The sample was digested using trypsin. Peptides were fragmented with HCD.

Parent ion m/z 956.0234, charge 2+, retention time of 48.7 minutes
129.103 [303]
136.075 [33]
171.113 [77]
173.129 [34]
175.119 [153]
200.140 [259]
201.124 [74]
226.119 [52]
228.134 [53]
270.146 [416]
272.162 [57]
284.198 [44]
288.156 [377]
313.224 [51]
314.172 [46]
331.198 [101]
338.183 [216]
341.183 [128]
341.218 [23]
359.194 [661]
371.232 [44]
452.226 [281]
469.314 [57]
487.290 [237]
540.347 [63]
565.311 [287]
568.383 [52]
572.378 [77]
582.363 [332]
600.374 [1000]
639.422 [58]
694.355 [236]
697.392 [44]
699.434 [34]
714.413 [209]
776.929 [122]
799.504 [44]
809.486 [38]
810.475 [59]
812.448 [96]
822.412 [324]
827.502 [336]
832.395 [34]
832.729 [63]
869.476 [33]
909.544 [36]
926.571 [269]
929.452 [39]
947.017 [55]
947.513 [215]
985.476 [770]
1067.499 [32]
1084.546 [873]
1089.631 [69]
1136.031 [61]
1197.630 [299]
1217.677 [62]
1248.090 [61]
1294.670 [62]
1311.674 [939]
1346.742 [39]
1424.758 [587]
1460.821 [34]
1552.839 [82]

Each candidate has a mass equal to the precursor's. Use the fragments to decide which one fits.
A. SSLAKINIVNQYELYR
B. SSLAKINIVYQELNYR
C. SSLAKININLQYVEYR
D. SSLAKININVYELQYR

SSLAKINIVYQELNYR, choice B. Matched b and y ions: 17 for A, 23 for B, 15 for C and 15 for D.

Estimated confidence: 0.99
Peak identities: 175.119 [y1], 338.183 [y2], 452.226 [y3], 565.311 [y4], 694.355 [y5], 822.412 [y6], 985.476 [y7], 1084.546 [y8], 1197.630 [y9], 1311.674 [y10], 1424.758 [y11], 1552.839 [y12], 776.929 [y12 2+], 812.448 [y13 2+], 288.156 [b3], 359.194 [b4], 487.290 [b5], 600.374 [b6], 714.413 [b7], 827.502 [b8], 926.571 [b9], 1089.631 [b10], 1346.742 [b12], 270.146 [b3-H2O], 341.183 [b4-H2O], 582.363 [b6-H2O], 697.392 [b7-NH3], 809.486 [b8-H2O], 810.475 [b8-NH3], 909.544 [b9-NH3], 331.198 [a4], 572.378 [a6], 799.504 [a8], 947.017 [precursor-H2O 2+], 947.513 [precursor-NH3 2+], 173.129 [int SL-CO], 200.140 [int AK], 201.124 [int SL], 228.134 [int IN], 272.162 [int SLA], 313.224 [int LAK], 341.218 [int INI], 469.314 [int KINI], 136.075 [immonium Y]